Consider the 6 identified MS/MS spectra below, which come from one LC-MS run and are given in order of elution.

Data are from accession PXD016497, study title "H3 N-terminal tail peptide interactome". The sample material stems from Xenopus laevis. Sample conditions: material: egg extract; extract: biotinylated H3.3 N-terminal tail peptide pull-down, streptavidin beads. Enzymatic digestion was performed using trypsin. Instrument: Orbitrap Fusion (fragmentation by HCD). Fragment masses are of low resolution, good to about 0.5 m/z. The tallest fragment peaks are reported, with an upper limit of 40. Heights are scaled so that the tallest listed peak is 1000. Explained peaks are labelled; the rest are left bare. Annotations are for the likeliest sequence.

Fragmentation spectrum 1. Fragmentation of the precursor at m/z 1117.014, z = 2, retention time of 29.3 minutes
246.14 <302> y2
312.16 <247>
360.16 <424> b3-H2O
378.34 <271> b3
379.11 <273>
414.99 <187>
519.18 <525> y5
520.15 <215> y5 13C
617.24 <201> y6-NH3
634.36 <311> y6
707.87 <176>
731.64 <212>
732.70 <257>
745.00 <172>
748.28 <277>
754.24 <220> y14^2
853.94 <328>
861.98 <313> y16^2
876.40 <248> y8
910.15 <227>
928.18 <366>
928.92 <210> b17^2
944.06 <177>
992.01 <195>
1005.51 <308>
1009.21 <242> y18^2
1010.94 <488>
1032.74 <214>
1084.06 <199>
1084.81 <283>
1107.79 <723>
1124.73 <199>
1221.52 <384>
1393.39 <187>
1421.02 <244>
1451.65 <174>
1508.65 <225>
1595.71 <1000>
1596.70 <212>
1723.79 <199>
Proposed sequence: LTYMQSGTESEKELDSGEAR picked at isotope +2
ID confidence: 0.90
Matched intensity: 30%
Cleavages seen: 9 of 19
Order not shown by the fragments: L1-T2, Q5-S6, G7-K12, E13-L14, S16-G17, A19-R20

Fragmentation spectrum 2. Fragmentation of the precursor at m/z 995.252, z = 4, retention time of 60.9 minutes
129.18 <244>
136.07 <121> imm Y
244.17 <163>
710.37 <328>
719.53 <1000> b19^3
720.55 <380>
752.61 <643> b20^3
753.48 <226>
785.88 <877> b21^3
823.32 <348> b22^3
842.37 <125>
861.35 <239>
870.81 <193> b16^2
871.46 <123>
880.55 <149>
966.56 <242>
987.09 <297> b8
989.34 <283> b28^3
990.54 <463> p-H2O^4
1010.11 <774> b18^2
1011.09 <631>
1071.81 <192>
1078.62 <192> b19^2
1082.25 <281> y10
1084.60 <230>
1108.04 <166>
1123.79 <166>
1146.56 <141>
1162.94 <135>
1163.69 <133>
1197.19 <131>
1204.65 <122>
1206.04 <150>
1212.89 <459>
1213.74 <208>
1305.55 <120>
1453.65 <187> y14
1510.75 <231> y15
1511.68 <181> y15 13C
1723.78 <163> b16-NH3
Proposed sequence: TFRTERPVNSAAISPIYDHVVLGGGQEAMDVTTTSTR picked at isotope +1
ID confidence: 0.90
Matched intensity: 55%
Cleavages seen: 10 of 36
Order not shown by the fragments: T1-V8, N9-I16, Y17-D18, G24-E27, M29-R37

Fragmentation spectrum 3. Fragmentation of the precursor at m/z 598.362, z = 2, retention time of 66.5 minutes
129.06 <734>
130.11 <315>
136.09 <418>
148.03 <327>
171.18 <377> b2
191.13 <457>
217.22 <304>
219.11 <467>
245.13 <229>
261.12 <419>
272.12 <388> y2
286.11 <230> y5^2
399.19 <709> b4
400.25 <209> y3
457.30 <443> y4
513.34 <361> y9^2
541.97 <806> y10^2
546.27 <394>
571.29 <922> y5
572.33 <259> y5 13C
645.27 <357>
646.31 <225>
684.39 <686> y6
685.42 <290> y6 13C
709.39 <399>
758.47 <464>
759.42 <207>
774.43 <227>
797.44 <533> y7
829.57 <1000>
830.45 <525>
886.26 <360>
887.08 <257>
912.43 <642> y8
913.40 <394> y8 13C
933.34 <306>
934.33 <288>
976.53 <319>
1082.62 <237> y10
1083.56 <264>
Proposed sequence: IGLDLLNGKPR
ID confidence: 0.99
Matched intensity: 45%
Cleavages seen: 9 of 10
Order not shown by the fragments: P10-R11

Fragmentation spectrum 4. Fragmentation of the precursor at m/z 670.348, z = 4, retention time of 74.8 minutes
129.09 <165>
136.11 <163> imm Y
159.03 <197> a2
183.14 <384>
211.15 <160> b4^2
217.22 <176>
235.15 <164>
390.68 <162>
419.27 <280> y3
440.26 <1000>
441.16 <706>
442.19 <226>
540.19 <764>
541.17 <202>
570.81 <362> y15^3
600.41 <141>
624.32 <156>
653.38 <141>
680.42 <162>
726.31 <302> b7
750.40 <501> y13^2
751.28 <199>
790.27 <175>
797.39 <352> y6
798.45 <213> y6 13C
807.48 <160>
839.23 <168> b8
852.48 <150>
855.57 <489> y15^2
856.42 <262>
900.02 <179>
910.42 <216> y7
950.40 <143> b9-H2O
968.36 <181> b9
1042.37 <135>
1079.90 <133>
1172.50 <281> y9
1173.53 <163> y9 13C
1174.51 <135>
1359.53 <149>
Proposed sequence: SVPHYAAIEPLGNGVMMISYKPFR picked at isotope +1
ID confidence: 0.90
Matched intensity: 40%
Cleavages seen: 9 of 23
Order not shown by the fragments: S1-H4, Y5-A7, P10-L11, G12-V15, S19-K21, P22-R24

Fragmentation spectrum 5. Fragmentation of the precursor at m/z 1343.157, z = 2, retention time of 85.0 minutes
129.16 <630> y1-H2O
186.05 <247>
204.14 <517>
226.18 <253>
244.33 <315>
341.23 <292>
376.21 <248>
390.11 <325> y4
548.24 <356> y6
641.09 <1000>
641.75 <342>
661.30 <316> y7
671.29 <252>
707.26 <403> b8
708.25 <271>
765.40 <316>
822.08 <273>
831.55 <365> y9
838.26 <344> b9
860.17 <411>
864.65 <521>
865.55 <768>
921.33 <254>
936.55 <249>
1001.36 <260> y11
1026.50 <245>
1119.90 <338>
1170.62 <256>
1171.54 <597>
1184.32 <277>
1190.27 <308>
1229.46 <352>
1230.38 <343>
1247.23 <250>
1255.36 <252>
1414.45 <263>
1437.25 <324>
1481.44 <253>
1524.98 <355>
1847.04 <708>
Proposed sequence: ADMSSSGAMPAVSSASSSAAVGILSAATAK picked at isotope +2
ID confidence: 0.90
Matched intensity: 20%
Cleavages seen: 7 of 29
Order not shown by the fragments: A1-A8, P10-A19, A20-V21, G22-I23, S25-A26, A27-K30

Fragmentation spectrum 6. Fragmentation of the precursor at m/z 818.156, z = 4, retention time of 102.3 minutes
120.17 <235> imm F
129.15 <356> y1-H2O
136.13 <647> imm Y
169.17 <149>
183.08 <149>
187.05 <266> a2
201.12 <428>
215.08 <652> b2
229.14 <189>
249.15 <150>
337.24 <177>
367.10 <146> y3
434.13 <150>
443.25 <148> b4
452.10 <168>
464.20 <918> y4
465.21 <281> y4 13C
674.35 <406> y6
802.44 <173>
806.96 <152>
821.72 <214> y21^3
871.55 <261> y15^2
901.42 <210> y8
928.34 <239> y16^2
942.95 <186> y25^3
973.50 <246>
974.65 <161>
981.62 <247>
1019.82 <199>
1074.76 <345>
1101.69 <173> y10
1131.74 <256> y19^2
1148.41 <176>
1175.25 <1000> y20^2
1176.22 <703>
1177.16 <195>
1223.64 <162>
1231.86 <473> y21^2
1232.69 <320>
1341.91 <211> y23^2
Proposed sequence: VDLDGSGYISDYELHDLFKEANLPLPGYK picked at isotope +1
ID confidence: 0.99
Matched intensity: 61%
Cleavages seen: 13 of 28
Order not shown by the fragments: V1-D2, L3-D4, G5-S6, G7-Y8, D11-E13, H15-K19, E20-A21, N22-L23, P24-L25, G27-K29